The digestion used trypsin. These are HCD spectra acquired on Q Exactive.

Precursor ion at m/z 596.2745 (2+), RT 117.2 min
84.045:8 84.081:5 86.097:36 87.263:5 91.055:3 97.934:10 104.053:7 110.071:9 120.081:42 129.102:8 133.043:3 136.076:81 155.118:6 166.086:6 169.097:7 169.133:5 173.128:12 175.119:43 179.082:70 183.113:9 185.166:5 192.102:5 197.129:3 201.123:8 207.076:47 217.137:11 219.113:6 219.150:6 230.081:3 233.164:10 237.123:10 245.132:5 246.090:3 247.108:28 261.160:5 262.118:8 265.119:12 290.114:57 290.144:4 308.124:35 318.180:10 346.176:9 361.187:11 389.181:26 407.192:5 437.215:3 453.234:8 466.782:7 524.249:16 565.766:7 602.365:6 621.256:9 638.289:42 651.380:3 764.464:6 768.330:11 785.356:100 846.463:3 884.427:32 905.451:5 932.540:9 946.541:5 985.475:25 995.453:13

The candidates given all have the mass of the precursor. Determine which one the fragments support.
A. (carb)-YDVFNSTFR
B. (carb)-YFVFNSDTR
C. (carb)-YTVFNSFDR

C

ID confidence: good, 90%
Peak identities: [(120.081, "immonium F"), (136.076, "immonium Y"), (173.128, "TV-CO internal"), (175.119, "y_1"), (179.082, "a_1"), (183.113, "TV-H2O internal"), (201.123, "TV internal"), (207.076, "b_1"), (262.118, "FN internal"), (290.114, "b_2-H2O"), (290.144, "y_2"), (308.124, "b_2"), (361.187, "VFN internal"), (389.181, "b_3-H2O"), (407.192, "b_3"), (437.215, "y_3"), (524.249, "y_4"), (621.256, "y_5-NH3"), (638.289, "y_5"), (768.330, "y_6-NH3"), (785.356, "y_6"), (884.427, "y_7"), (985.475, "y_8")]